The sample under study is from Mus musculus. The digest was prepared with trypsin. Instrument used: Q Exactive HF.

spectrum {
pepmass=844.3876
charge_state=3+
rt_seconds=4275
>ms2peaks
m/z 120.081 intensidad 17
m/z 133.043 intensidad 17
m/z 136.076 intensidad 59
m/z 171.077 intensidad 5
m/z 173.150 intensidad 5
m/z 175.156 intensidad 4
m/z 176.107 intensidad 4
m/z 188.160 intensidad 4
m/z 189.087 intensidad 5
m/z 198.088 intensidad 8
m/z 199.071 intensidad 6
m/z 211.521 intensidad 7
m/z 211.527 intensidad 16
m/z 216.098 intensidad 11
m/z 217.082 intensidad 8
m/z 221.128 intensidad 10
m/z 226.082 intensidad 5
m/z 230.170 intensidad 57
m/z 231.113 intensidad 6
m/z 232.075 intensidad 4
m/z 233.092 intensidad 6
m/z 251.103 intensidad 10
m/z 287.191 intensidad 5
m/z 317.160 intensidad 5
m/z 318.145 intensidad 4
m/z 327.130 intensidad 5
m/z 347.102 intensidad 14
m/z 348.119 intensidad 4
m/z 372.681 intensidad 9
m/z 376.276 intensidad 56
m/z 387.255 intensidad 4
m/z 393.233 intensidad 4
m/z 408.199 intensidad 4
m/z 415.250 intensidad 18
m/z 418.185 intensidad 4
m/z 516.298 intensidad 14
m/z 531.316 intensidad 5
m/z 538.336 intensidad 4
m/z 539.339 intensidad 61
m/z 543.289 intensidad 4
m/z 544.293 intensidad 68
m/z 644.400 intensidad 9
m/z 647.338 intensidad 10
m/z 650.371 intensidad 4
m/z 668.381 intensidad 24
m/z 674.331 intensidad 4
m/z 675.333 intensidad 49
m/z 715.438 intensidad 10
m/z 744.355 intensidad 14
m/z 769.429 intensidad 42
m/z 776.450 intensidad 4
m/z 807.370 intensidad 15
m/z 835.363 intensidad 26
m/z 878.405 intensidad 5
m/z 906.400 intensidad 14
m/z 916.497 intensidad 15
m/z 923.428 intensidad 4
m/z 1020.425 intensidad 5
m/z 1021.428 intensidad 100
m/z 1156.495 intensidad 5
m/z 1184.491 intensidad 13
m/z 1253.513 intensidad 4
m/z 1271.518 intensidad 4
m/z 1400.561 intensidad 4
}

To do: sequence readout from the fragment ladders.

For precursor m/z 844.3876 and charge 3+: neutral mass 2530.141 Da.

The y series goes from the C-terminus, and its starting value is water plus a proton (19.018):
y1 376.276: +357.258 = K(+229.16)
y2 539.339: +163.063 = Y
y3 668.381: +129.042 = E
y4 769.429: +101.048 = T
y5 916.497: +147.068 = F
Difference between MH+ and the last y ion: 1614.65 = an unread stretch

The b ladder begins at 1.007 (a proton) and is read from the N-terminus:
b1 287.191: +286.184 = G with the terminal +229.16
b2 415.250: +128.059 = Q
b3 544.293: +129.043 = E
b4 675.333: +131.040 = M
b5 835.363: +160.030 = C(+57.02)
b6 906.400: +71.037 = A
b7 1021.428: +115.028 = D
b8 1184.491: +163.063 = Y
b9 1271.518: +87.027 = S
b10 1400.561: +129.043 = E

Across the two ladders, b 1400.561 to the complement of y 916.497: 215.10 = a gap that fits N + T, or Q + S (order open)

Reading, N- to C-terminus: [TMT6plex]-GQEMC[Carbamidomethyl]ADYSE<gap 215.10>FTEYK[TMT6plex] (unresolved stretches are given as masses).

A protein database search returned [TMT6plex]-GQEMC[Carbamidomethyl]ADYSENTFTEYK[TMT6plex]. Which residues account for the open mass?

215.10 = NT (calculated 215.091)
Peptide mass: 2530.140 Da (calculated).

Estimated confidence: near certain, 99%
Peak annotations: b7 at 1021.428, b3 at 544.293, y2 at 539.339, imm. Y at 136.076, whole tag at 230.170, y1 at 376.276, b4 at 675.333, y4 at 769.429, b5 at 835.363, y3 at 668.381, b2 at 415.250, imm. F at 120.081, imm. C(cam) at 133.043, y5 at 916.497, a5 at 807.370, C[Carbamidomethyl]AD internal at 347.102, b6 at 906.400, a3 at 516.298, b8 at 1184.491, NT internal at 216.098, a4 at 647.338, YS internal at 251.103, SE internal at 217.082, NT-H2O internal at 198.088, SE-H2O internal at 199.071, YS-H2O internal at 233.092, a8 at 1156.495, a6 at 878.405, b1 at 287.191, SE-CO internal at 189.087, C[Carbamidomethyl]A internal at 232.075, b9-H2O at 1253.513, y3-H2O at 650.371, b10 at 1400.561, b9 at 1271.518, a2 at 387.255, y9^2 at 674.331